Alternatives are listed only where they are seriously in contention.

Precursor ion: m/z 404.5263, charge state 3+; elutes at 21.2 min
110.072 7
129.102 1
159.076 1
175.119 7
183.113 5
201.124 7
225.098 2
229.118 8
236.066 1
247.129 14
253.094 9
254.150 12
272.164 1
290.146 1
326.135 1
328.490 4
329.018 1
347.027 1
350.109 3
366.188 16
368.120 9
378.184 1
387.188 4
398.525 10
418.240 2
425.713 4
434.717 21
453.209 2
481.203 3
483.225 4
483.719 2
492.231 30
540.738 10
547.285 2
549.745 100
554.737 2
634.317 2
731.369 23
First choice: LDDHPSEKDR
Confidence: near certain, 99%
Mods: none | Chemical formula: C49H78N16O20 | Calculated monoisotopic mass: 1210.5578 Da | Intensity explained: 86% | From protein: Conserved oligomeric Golgi complex subunit 5 (COG5, Q9UP83) | Residues: 809-818 | Organism: Homo sapiens | Precursor neutral mass: 1210.557 Da | Order taken from the database: none
Explained peaks: 110.072 [imm. H], 175.119 [y1], 201.124 [a2], 225.098 [DH-CO internal], 229.118 [b2], 253.094 [DH internal], 290.146 [y2], 326.135 [b3-H2O], 328.490 [y8+++], 366.188 [y6++], 368.120 [DDH internal], 398.525 [p-H2O+++], 418.240 [y3], 425.713 [y7-H2O++], 434.717 [y7++], 453.209 [b8-NH3++], 481.203 [b4], 483.225 [y8-H2O++], 483.719 [y8-NH3++], 492.231 [y8++], 540.738 [y9-H2O++], 547.285 [y4], 549.745 [y9++], 634.317 [y5], 731.369 [y6]

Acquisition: Source organism: Homo sapiens. Precursor fragmentation: HCD.